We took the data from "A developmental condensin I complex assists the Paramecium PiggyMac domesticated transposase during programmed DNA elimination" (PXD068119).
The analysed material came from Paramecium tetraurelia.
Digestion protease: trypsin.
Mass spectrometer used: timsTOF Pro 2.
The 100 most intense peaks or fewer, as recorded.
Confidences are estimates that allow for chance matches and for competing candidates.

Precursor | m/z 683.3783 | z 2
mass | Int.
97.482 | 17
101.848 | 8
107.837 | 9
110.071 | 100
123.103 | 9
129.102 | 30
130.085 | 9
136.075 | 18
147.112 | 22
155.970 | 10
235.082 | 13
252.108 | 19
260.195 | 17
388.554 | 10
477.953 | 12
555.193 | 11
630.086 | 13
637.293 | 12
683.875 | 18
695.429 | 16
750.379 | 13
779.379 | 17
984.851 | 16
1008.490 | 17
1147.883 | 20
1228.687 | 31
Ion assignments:
147.112  y1 +K
260.195  y2 +I
1228.687  y11
252.108  b2 +HN
637.293  b6
750.379  b7 +L
129.102  y1-H2O
130.085  y1-NH3
235.082  b2-NH3
110.071  immonium H
Best match: HNGNLTLEQVIK, 99%
Mass error: +0.6 ppm
Backbone bonds with an ion: 6 of 11
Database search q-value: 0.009
Order taken from the database: G3-T6, E8-V10